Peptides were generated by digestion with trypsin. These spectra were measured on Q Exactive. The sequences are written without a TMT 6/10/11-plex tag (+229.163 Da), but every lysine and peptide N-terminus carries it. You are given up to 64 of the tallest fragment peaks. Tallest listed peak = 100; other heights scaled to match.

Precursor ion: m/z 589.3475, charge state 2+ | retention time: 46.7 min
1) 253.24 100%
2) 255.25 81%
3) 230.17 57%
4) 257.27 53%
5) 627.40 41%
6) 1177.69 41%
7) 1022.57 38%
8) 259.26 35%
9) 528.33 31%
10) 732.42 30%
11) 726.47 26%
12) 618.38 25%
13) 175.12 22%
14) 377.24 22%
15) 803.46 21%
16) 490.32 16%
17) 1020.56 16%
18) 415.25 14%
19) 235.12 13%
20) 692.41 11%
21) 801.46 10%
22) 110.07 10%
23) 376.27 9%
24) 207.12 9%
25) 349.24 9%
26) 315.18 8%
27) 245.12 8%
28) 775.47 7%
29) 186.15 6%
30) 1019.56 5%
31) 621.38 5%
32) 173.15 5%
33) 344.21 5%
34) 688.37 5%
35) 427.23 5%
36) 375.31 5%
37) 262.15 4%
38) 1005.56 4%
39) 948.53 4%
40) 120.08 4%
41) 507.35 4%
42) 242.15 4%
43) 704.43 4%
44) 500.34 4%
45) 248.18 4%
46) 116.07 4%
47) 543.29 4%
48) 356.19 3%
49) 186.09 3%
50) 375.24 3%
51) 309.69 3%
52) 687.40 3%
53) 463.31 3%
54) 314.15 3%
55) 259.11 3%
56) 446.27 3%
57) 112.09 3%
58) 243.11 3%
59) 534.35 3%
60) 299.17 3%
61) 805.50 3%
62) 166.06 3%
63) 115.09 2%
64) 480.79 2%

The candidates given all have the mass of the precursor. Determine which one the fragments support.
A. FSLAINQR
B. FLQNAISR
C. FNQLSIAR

B: FLQNAISR.

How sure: 0.99
Fragment assignments:
112.09,immonium R-NH3
120.08,immonium F
175.12,y1
230.17,whole tag
245.12,y2-NH3
262.15,y2
299.17,internal NAI
314.15,internal QNA
349.24,a1
356.19,internal LQN
375.24,y3
377.24,b1
427.23,internal LQNA
446.27,y4
490.32,b2
543.29,y5-NH3
618.38,b3
688.37,y6
704.43,a4
732.42,b4
775.47,a5
801.46,y7
803.46,b5
1177.69,precursor